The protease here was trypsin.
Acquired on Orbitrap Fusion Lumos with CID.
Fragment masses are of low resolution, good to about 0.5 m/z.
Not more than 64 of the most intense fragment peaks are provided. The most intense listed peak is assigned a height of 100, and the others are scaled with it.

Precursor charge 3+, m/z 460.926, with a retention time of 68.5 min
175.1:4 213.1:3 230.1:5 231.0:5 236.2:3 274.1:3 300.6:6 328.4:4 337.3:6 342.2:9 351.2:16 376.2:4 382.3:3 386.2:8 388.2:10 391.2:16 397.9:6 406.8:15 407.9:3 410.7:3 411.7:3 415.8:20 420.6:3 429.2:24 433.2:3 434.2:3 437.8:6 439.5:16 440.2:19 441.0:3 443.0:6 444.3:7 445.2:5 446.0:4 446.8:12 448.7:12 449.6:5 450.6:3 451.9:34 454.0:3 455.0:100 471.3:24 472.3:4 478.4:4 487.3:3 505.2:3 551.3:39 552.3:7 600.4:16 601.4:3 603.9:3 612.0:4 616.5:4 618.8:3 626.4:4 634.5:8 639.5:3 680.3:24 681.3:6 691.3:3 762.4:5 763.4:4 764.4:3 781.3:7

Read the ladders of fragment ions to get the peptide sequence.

The 3+ precursor ion, m/z 460.926, has neutral mass 1379.756 Da.

y series, read from the C-terminus, beginning at water plus a proton (19.018):
y1 175.1: +156.1 = R
y2 274.1: +99.0 = V
y3 388.2: +114.1 = N
y4 551.3: +163.1 = Y
y5 680.3: +129.0 = E
y6 781.3: +101.0 = T
MH+ exceeds the last y ion by 599.5, corresponding to an unassigned stretch

b series, N-terminal end first, starting from the mass of a proton (1.007):
b2 471.3: +470.3 = maybe K(+229.16) + L/I; order not shown
b3 600.4: +129.1 = E

Together the steps give <470.3>ETEYNVR, with each open stretch written as its mass.

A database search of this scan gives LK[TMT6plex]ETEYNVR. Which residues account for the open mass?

470.3 = LK[TMT6plex] (calculated 470.342)
Whole peptide: calculated 1379.761 Da, measured 1379.756.

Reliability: 99%
Peak assignments:
y1+	175.1
y2+	274.1
y3+	388.2
y4+	551.3
y5+	680.3
y6+	781.3
y6++	391.2
y8++	634.5
b2+	471.3
b3+	600.4
b4++	351.2
b5++	415.8
b8++	603.9
y7-H2O++	446.8
b4-H2O++	342.2
b5-H2O++	406.8
prec-H2O+++	455.0
b2+ 13C	472.3
y4+ 13C	552.3
b3+ 13C	601.4
y5+ 13C	681.3